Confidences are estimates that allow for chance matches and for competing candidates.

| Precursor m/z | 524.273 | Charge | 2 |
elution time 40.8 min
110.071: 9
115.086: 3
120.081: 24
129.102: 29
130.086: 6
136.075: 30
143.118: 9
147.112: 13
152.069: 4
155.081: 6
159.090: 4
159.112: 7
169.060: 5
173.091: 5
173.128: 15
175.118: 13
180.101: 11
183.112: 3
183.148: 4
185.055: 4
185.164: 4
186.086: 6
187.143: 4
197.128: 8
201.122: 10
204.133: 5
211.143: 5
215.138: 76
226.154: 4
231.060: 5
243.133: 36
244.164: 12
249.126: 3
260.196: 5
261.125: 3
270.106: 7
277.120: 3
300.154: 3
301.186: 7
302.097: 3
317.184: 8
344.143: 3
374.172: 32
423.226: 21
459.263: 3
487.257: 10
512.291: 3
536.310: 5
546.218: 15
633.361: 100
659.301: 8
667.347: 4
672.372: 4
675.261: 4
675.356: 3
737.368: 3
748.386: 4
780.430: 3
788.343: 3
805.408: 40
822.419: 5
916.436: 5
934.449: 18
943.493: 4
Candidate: LEGDPLM[+31.9898]IK - fairly high, 90%
Elemental formula: C45H78N10O16S
Calculated monoisotopic mass: 1046.5318 Da
Explained intensity: 61%
Bond coverage: 8 of 8
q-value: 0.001
Protein: Ribulose bisphosphate carboxylase large chain (rbcL, Q9TK52)
Residues: 338-346
Protein's organism: Phaeodactylum tricornutum
Observed mass: 1046.531 Da
Fragment ions:
* 129.102 = y1-H2O
* 130.086 = y1-NH3
* 147.112 = y1
* 183.148 = int PL-CO
* 211.143 = int PL
* 215.138 = a2
* 243.133 = b2
* 249.126 = int LM[+31.9898]-CO
* 260.196 = y2
* 270.106 = int GDP
* 277.120 = int LM[+31.9898]
* 300.154 = b3
* 302.097 = int EGD
* 317.184 = y5(2+)
* 374.172 = int PLM[+31.9898]
* 423.226 = y3
* 487.257 = int PLM[+31.9898]I
* 536.310 = y4
* 633.361 = y5
* 748.386 = y6
* 788.343 = b7
* 805.408 = y7
* 916.436 = y8-H2O
* 934.449 = y8

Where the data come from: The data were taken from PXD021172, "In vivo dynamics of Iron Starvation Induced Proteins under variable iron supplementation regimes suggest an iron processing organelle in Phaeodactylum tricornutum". The sample is from Phaeodactylum tricornutum. Sample conditions: material: cells. Digest: trypsin. Measured on Q Exactive Plus.